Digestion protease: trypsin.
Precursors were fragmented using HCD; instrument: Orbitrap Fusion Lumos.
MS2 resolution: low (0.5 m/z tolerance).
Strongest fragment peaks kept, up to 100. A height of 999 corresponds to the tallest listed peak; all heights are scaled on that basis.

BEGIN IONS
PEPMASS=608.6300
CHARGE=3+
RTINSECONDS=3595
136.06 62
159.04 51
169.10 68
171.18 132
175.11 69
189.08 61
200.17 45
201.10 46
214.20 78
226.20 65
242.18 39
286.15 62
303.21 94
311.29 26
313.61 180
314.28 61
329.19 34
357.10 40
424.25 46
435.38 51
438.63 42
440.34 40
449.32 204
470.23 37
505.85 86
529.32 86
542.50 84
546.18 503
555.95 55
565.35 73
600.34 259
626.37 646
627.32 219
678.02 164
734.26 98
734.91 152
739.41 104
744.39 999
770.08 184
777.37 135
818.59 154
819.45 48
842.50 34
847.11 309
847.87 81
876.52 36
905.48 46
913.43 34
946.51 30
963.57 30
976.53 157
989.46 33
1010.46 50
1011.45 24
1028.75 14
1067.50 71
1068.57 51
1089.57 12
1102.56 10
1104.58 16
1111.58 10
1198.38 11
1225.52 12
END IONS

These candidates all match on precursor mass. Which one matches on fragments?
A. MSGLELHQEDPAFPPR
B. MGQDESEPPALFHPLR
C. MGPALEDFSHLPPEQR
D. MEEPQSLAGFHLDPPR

C = MGPALEDFSHLPPEQR. Compare the matched b and y ions: 2 for A, 5 for B, 21 for C and 5 for D.

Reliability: 99%
Annotation: 171.18 = b2-H2O, 175.11 = y1, 189.08 = b2, 303.21 = y2, 313.61 = y5++, 329.19 = a4, 357.10 = b4, 470.23 = b5, 529.32 = y4, 546.18 = y14+++, 555.95 = y9++, 626.37 = y5, 627.32 = y5 isotope, 678.02 = y11++, 734.26 = y12++, 739.41 = y6, 770.08 = y13++, 818.59 = y14++, 847.11 = y15++, 876.52 = y7, 946.51 = y8-NH3, 963.57 = y8, 1067.50 = b10-H2O, 1068.57 = b10-H2O isotope, 1225.52 = y10